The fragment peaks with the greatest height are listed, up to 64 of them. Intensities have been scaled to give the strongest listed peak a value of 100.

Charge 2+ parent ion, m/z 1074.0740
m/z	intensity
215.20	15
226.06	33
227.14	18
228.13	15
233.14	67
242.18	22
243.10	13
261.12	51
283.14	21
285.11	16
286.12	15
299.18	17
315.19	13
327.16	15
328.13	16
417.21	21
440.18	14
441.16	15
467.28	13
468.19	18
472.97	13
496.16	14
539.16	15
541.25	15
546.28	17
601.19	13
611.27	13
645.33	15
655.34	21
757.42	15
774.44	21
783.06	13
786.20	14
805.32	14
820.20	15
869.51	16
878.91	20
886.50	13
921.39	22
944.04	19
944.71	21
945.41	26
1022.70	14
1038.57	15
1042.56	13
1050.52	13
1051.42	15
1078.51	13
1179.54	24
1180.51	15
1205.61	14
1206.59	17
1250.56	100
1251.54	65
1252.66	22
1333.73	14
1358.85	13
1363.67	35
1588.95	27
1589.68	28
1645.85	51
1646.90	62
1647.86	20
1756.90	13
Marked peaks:
a2	233.14
b2	261.12
y3	417.21
b5-18	541.25
y4	546.28
y5	645.33
y6-17	757.42
y6	774.44
a8	869.51
y7	921.39
y16^2	944.04
y8	1050.52
y9	1179.54
y9+i	1180.51
y10	1250.56
y10+i	1251.54
y11	1363.67
y13	1588.95
y14	1645.85
y14+i	1646.90
y15-17	1756.90
Interpretation: LFLQGPKIAEEFEVELER
Estimated confidence: 0.99
PTMs: none; Calculated monoisotopic mass: 2146.1310 Da; Precursor mass error: +1.1 ppm; Share of listed intensity explained: 49%; Backbone bonds with an ion: 12 of 17; Organism: Homo sapiens; Neutral mass: 2146.133 Da

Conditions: The sample analysed here came from Homo sapiens. Recorded for this sample: strain: HEK293A; material: cells; genotype: co-transfected NTD-RRP1B and CTD-PP1g split TurboID; treatment: biotin labeling; time: 4 h biotin labeling; extract: streptavidin affinity purification, on-bead digestion. Proteolytic enzyme: trypsin. Spectra were recorded on LTQ Orbitrap using HCD fragmentation. MS2 resolution: low (0.5 m/z tolerance).